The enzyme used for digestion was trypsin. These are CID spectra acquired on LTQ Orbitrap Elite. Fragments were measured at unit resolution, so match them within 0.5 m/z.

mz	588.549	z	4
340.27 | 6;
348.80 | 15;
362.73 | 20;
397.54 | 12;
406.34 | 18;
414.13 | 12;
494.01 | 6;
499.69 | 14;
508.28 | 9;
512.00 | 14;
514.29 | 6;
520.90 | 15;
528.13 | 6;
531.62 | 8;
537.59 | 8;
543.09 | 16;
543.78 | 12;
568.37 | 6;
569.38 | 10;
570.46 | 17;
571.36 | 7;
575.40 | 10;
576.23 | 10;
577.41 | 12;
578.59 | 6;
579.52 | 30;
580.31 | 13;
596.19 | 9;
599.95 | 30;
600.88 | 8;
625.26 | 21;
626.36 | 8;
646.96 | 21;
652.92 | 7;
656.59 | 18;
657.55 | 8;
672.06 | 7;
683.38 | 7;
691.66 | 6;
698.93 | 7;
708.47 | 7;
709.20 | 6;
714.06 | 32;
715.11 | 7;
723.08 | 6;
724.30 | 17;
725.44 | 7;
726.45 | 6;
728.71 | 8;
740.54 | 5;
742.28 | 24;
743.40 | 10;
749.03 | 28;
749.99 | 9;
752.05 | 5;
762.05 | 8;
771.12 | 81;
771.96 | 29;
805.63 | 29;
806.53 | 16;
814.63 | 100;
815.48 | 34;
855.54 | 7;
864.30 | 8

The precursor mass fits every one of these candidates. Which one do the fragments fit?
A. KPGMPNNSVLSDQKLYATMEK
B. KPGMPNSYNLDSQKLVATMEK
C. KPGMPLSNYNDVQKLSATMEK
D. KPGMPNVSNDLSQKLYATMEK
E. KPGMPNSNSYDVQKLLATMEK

(D)
Count of matched b and y ions: 17 for A, 10 for B, 9 for C, 26 for D and 11 for E.

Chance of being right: 0.99
Fragment annotation: b(8)++ = 406.34; b(4) = 414.13; y(4) = 508.28; b(10)++ = 520.90; b(11)++ = 577.41; y(10)++ = 599.95; b(6) = 625.26; b(6) M+1 = 626.36; y(11)++ = 656.59; y(12)++ = 714.06; b(7) = 724.30; b(7) M+1 = 725.44; y(6) = 742.28; y(6) M+1 = 743.40; b(14)++ = 749.03; y(13)++ = 771.12; b(15)++ or y(14)-H2O++ = 805.63; y(14)++ = 814.63